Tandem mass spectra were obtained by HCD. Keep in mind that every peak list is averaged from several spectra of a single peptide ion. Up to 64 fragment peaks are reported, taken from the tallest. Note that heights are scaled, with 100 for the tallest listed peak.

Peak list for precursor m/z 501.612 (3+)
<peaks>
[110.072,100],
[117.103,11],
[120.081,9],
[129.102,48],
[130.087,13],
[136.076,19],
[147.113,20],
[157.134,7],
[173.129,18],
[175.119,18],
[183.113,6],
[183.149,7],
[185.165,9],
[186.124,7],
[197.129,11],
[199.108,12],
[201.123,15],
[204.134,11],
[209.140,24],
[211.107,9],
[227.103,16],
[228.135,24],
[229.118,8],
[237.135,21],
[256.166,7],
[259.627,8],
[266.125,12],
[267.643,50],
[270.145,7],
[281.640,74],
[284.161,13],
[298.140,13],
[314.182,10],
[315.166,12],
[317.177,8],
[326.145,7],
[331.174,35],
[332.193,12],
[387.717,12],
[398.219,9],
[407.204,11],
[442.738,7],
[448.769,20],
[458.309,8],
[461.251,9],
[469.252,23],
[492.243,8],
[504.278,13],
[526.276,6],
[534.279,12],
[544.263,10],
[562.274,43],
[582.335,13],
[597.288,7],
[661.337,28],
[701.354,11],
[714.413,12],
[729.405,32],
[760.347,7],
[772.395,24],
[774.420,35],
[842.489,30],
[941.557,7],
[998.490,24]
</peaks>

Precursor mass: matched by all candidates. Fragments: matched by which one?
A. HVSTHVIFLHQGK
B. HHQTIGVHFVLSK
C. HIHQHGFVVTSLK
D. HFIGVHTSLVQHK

HVSTHVIFLHQGK, choice A. Ion matches (b and y): 16 for A, 1 for B, 1 for C and 3 for D.

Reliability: 99%
Peak labels: 110.072 [imm H], 120.081 [imm F], 129.102 [y1-H2O], 130.087 [y1-NH3], 147.113 [y1], 186.124 [y2-H2O], 204.134 [y2], 209.140 [a2], 237.135 [b2], 266.125 [HQ internal], 281.640 [b5++], 314.182 [y3-H2O], 315.166 [y3-NH3], 326.145 [STH internal], 331.174 [b6++], 332.193 [y3], 387.717 [b7++], 398.219 [FLH internal], 407.204 [b4-H2O], 461.251 [b8++], 469.252 [y4], 526.276 [FLHQ internal], 534.279 [a5], 544.263 [b5-H2O], 562.274 [b5], 582.335 [y5], 661.337 [b6], 729.405 [y6], 774.420 [b7], 842.489 [y7], 941.557 [y8]